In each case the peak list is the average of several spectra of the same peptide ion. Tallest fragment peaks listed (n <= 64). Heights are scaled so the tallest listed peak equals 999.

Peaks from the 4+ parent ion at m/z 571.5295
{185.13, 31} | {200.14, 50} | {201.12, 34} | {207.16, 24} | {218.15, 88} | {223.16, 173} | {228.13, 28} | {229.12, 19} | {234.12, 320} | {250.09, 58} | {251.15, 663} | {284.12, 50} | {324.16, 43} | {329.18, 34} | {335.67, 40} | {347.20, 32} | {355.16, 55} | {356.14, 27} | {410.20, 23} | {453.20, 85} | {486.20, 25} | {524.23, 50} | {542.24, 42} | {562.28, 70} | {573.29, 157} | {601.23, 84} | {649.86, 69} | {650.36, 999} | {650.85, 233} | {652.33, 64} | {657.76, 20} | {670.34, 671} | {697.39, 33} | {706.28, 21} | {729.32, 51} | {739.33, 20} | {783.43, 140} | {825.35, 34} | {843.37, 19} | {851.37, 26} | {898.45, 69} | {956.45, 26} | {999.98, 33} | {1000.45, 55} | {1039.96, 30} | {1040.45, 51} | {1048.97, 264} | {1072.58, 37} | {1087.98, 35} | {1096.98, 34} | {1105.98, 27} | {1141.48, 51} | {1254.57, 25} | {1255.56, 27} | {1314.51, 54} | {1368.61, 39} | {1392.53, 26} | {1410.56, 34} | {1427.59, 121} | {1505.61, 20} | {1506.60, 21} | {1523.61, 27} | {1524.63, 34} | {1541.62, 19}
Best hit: IHPGEAM(ox)DKNLYDLPPEEAK (90%)
Mods: oxidation on M7 | Formula: C100H155N25O34S | Monoisotopic mass: 2282.0889 Da | Explained intensity: 43% | Protein: Glutamine synthetase (glnA, P0A9C5) | Position in protein: 387-406 | Protein's organism: Escherichia coli | Residues the ladder does not order: I1-H2, P3-Y12, P16-E17, A19-K20
Peaks accounted for: y6 670.34, b2 251.15, a2 223.16, y5 573.29, y7 783.43, y2 218.15, PPEE internal 453.20, y8 898.45, y6-H2O 652.33, PGEA internal 355.16, PGE internal 284.12, PPEEA internal 524.23, y2-H2O 200.14, PPE internal 324.16, y6^2 335.67, y3-H2O 329.18, y2-NH3 201.12, y3 347.20, PEE internal 356.14

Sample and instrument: Sample species: Escherichia coli. Fragmented by HCD.